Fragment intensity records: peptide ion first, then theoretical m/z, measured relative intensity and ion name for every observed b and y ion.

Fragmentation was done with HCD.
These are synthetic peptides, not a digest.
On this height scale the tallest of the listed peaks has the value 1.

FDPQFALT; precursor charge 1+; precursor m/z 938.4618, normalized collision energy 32
706.320|1.00 <b6>,488.214|0.70 <b4>,635.282|0.70 <b5>,676.366|0.47 <y6>,819.404|0.28 <b7>
263.103|0.15 <b2>,233.150|0.13 <y2>,360.155|0.09 <b3>,451.255|0.06 <y4>,579.314|0.02 <y5>
791.393|0.02 <y7>

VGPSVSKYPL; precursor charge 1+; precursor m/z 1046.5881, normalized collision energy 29
818.441|1.00 <b8>,655.377|0.23 <b7>,440.250|0.08 <b5>,229.155|0.07 <y2>,607.345|0.07 <y5>
341.182|0.05 <b4>,520.313|0.05 <y4>,392.218|0.04 <y3>,527.282|0.04 <b6>,915.493|0.03 <b9>
890.498|0.02 <y8>,947.520|0.01 <y9>

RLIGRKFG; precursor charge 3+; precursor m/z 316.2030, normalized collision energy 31
270.192|1.00 <b2>,362.751|0.96 <b6^2+>,298.703|0.48 <b5^2+>,564.325|0.45 <y5>,223.108|0.11 <y2>
677.409|0.10 <y6>,440.298|0.09 <b4>,507.304|0.09 <y4>,351.203|0.08 <y3>,383.277|0.06 <b3>
339.208|0.05 <y6^2+>,790.493|0.04 <y7>,596.399|0.02 <b5>

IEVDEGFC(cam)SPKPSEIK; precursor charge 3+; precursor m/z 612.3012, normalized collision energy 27
796.885|1.00 <y14^2+>,243.134|0.48 <b2>,747.351|0.46 <y13^2+>,861.406|0.27 <y15^2+>,689.837|0.20 <y12^2+>
625.316|0.19 <y11^2+>,260.197|0.09 <y2>,573.324|0.06 <y5>,147.113|0.05 <y1>,798.472|0.04 <y7>
885.504|0.04 <y8>,1045.535|0.04 <y9>,342.202|0.03 <b3>,596.805|0.03 <y10^2+>,523.271|0.02 <y9^2+>
1249.625|0.02 <y11>,1446.657|0.02 <b13>,1192.603|0.01 <y10>

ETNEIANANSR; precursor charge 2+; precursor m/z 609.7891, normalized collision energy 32
632.311|1.00 <y6>,745.395|0.43 <y7>,561.274|0.29 <y5>,874.438|0.16 <y8>,988.481|0.15 <y9>
447.231|0.10 <y4>,474.183|0.09 <b4>,345.140|0.06 <b3>,376.194|0.05 <y3>,175.119|0.03 <y1>
231.098|0.03 <b2>,262.151|0.03 <y2>,587.267|0.01 <b5>

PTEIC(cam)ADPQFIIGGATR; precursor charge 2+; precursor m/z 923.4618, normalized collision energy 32
1059.595|1.00 <y10>,328.150|0.31 <b3>,1405.689|0.21 <y13>,1174.621|0.15 <y11>,461.247|0.14 <y5>
1245.659|0.14 <y12>,787.329|0.13 <b7>,441.234|0.11 <b4>,574.331|0.10 <y6>,199.108|0.08 <b2>
687.415|0.07 <y7>,834.483|0.06 <y8>,1518.773|0.05 <y14>,601.265|0.04 <b5>,175.119|0.03 <y1>
672.302|0.03 <b6>,962.542|0.03 <y9>,1647.816|0.02 <y15>,404.225|0.01 <y4>,530.301|0.01 <y10^2+>

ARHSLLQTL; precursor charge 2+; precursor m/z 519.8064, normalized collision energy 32
233.150|1.00 <y2>,452.236|0.93 <b4>,132.102|0.86 <y1>,283.164|0.65 <b5^2+>,339.706|0.45 <b6^2+>
403.735|0.37 <b7^2+>,226.622|0.32 <b4^2+>,228.146|0.32 <b2>,365.204|0.21 <b3>,454.259|0.06 <b8^2+>
361.208|0.04 <y3>

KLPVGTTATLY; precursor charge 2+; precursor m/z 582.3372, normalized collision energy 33
182.081|1.00 <y1>,869.509|0.80 <b9>,295.165|0.36 <y2>,768.461|0.36 <b8>,982.593|0.33 <b10>
242.186|0.15 <b2>,697.424|0.14 <b7>,438.307|0.09 <b4>,596.377|0.08 <b6>,435.258|0.07 <b9^2+>
922.488|0.06 <y9>,384.734|0.03 <b8^2+>

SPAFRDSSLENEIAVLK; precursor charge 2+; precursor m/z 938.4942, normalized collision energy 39
1333.602|1.00 <b12>,1090.516|0.83 <b10>,147.113|0.76 <y1>,260.197|0.66 <y2>,667.305|0.62 <b12^2+>
602.783|0.52 <b11^2+>,961.474|0.45 <b9>,1204.559|0.32 <b11>,545.762|0.30 <b10^2+>,848.390|0.24 <b8>
185.092|0.20 <b2>,256.129|0.20 <b3>,674.326|0.19 <b6>,1517.723|0.19 <b14>,430.302|0.18 <y4>
359.265|0.16 <y3>,761.358|0.15 <b7>,1446.686|0.10 <b13>,481.241|0.09 <b9^2+>,1616.792|0.06 <b15>
403.198|0.05 <b4>

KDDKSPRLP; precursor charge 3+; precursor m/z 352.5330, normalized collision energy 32
482.309|1.00 <y4>,569.341|0.33 <y5>,116.071|0.24 <y1>,241.658|0.23 <y4^2+>,385.256|0.20 <y3>
359.156|0.11 <b3>,244.129|0.10 <b2>,464.248|0.07 <y8^2+>,349.221|0.05 <y6^2+>,487.251|0.05 <b4>
229.155|0.04 <y2>,406.735|0.04 <y7^2+>,414.222|0.04 <b7^2+>,285.174|0.02 <y5^2+>,697.436|0.02 <y6>

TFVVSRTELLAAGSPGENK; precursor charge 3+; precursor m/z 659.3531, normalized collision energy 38
544.273|1.00 <y5>,249.123|0.61 <b2>,920.484|0.51 <b8>,1033.568|0.47 <b9>,688.326|0.35 <y7>
261.156|0.34 <y2>,759.363|0.31 <y8>,830.400|0.26 <y9>,864.468|0.14 <y17^2+>,147.113|0.12 <y1>
348.192|0.12 <b3>,631.305|0.12 <y6>,447.220|0.11 <y4>,1146.652|0.11 <b10>,814.934|0.07 <y16^2+>
272.640|0.05 <y5^2+>,390.198|0.05 <y3>,460.745|0.04 <b8^2+>,673.377|0.04 <b13^2+>,1217.689|0.04 <b11>
316.156|0.02 <y6^2+>,517.287|0.02 <b9^2+>,690.393|0.02 <b6>,765.400|0.02 <y15^2+>,791.441|0.02 <b7>
943.484|0.02 <y10>